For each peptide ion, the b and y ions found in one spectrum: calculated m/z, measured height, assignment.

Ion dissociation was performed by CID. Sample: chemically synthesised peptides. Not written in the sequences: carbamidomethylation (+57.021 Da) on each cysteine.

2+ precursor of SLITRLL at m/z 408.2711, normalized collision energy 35
132.10(2) y1
201.12(42) b2
245.19(2) y2
308.21(13) y5(2+)
314.21(15) b3
342.72(4) b6(2+)
364.76(1) y6(2+)
401.29(5) y3
415.26(2) b4
502.33(40) y4
571.36(4) b5
615.42(100) y5
684.44(9) b6

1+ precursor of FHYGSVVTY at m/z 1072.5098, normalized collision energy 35
382.20(1) y3
448.20(13) b3
481.27(2) y4
505.22(4) b4
592.25(6) b5
625.32(2) y6
691.32(54) b6
788.38(16) y7
790.39(100) b7
891.44(53) b8
925.44(4) y8

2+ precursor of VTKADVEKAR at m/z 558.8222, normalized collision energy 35
175.12(5) y1
201.12(2) b2
246.16(3) y2
301.68(2) y5(2+)
329.22(5) b3
359.20(2) y6(2+)
374.25(12) y3
394.72(3) y7(2+)
400.26(12) b4
436.25(3) b8(2+)
458.76(100) y8(2+)
471.77(3) b9(2+)
503.29(18) y4
509.29(58) y9(2+)
515.28(18) b5
602.36(23) y5
614.35(5) b6
717.39(35) y6
743.39(4) b7
788.43(67) y7
871.49(3) b8
916.52(20) y8
942.53(5) b9

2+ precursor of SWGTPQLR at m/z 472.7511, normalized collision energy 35
274.12(58) b2
331.14(3) b3
429.24(2) y7(2+)
432.19(26) b4
513.31(40) y4
614.36(6) y5
671.38(100) y6
770.38(1) b7

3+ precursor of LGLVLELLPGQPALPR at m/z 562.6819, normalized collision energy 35
272.17(5) y2
277.18(45) y5(2+)
284.20(7) b3
383.27(5) b4
385.26(6) y3
418.24(57) y8(2+)
456.29(8) y4
496.35(11) b5
531.33(9) y10(2+)
553.35(100) y5
595.85(9) y11(2+)
625.39(16) b6
652.39(8) y12(2+)
681.40(2) y6
701.92(2) y13(2+)
738.43(33) y7
786.98(1) y15(2+)
835.48(19) y8
851.56(60) b8
1005.63(1) b10
1133.69(15) b11

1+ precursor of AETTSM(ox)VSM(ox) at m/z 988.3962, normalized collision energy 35
302.13(2) b3
352.15(4) y3
499.19(17) y4
586.22(26) y5
637.25(25) b6
687.27(18) y6
736.32(100) b7
788.32(63) y7
823.35(44) b8